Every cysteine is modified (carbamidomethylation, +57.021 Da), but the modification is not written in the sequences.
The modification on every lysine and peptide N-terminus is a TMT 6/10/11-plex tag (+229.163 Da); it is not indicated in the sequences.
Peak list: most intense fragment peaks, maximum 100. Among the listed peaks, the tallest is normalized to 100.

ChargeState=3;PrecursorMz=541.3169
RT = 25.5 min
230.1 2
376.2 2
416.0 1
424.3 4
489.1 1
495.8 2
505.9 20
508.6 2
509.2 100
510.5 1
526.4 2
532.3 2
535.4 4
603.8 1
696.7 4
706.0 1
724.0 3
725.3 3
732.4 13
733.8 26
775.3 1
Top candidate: GEETENKK
Match probability: 99%
Mods: only the fixed ones
Monoisotopic mass: 1620.9291 Da
Precursor mass error: -0.2 ppm
Explained intensity: 18%
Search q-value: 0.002
Protein: Dedicator of cytokinesis protein 3 (Dock3, Q8CIQ7)
Protein positions: 1206-1213
Taxon: Mus musculus
Precursor neutral mass: 1620.929 Da
Peaks accounted for: 424.3 y(3) 2+ | 535.4 parent-H2O 3+ | 733.8 y(2) | 775.3 b(5)

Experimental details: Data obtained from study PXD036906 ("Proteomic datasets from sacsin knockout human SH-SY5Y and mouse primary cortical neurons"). The material is from Mus musculus. The proteins were cleaved with trypsin. The data were collected using CID fragmentation. MS2 resolution: low (0.5 m/z tolerance).